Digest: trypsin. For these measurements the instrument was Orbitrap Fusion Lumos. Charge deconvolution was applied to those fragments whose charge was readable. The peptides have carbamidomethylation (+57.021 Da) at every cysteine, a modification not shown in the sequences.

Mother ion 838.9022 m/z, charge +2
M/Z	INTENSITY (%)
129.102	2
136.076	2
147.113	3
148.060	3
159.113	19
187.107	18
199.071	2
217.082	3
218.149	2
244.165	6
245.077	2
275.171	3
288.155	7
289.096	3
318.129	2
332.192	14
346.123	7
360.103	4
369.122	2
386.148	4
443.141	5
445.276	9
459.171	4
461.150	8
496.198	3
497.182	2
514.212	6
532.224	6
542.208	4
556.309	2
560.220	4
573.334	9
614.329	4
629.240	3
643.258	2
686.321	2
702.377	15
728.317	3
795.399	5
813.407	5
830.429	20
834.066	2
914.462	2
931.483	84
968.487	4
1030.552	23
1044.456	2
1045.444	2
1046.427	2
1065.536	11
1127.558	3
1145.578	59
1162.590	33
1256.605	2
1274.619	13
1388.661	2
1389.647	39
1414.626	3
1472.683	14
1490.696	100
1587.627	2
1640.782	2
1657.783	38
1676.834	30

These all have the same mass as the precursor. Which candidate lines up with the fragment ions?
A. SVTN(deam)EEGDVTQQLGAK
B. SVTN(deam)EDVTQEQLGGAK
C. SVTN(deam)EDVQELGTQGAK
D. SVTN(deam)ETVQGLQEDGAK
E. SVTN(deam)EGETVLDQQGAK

Answer: B

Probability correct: 99%
Ion assignments:
  129.10 y1-H2O
  147.11 y1
  159.11 a2
  187.11 b2
  199.07 int TN(deam)-H2O
  217.08 int TN(deam)
  218.15 y2
  245.08 int N(deam)E
  275.17 y3
  288.16 b3
  332.19 y4
  346.12 int TN(deam)E
  360.10 int N(deam)ED
  445.28 y5
  459.17 int N(deam)EDV
  461.15 int TN(deam)ED
  514.21 b5-H2O
  532.22 b5
  556.31 y6-NH3
  573.33 y6
  629.24 b6-H2O
  686.32 y13-H2O^2+
  702.38 y7
  813.41 y8-NH3
  830.43 y8
  914.46 y9-NH3
  931.48 y9
  1030.55 y10
  1127.56 y11-H2O
  1145.58 y11
  1256.61 y12-H2O
  1274.62 y12
  1389.65 y13
  1472.68 y14-H2O
  1490.70 y14